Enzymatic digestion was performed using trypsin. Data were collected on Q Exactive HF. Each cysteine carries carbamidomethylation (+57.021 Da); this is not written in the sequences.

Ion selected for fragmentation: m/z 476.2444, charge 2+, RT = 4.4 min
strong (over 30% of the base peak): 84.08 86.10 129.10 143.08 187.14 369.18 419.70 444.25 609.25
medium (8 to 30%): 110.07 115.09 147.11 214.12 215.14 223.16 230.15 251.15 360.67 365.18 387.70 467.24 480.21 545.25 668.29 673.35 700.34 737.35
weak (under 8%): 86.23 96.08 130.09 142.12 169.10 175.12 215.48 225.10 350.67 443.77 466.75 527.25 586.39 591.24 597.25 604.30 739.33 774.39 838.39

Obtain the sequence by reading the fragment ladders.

The precursor's neutral mass is 950.474 Da, given m/z 476.2444 and charge 2+.

Reading from the C-terminal end, the y series starts at water plus a proton (19.018):
y1 147.11: +128.09 = K
y3 365.18: +218.07 = perhaps A + M(+15.99), or M + S (order unknown)
y4 480.21: +115.03 = D
y5 609.25: +129.04 = E
y6 737.35: +128.10 = K
y7 838.39: +101.04 = T
The whole peptide (MH+) lies 113.09 above the last y ion, matching L/I

Putting the steps together: LTKED[218.07]K. This is not a full sequence. L is written for L/I.

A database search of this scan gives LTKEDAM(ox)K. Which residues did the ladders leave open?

218.07: AM(ox), 218.073 by calculation
Whole peptide: calculated 950.474 Da, measured 950.474.

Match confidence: very strong, 99%
Peak identities:
y1-H2O: 129.10
Imm-L/I: 86.10
Imm-K-NH3: 84.08
a2: 187.14
y6++: 369.18
precursor-CH4SO++: 444.25
y7++: 419.70
y5: 609.25
y1: 147.11
b2: 215.14
y6: 737.35
y6-CH4SO: 673.35
y5-CH4SO: 545.25
y3: 365.18
y6-NH3++: 360.67
precursor-H2O++: 467.24
y7-CH4SO++: 387.70
y2-CH4SO: 230.15
y4: 480.21
y5-H2O: 591.24
y1-NH3: 130.09
y7: 838.39
Looks chimeric with: AAAAATDM(ox)SK, charge 2, m/z 476.72; its peaks: b2 143.08, b3 214.12, y5 597.25, y6 668.29, y7 739.33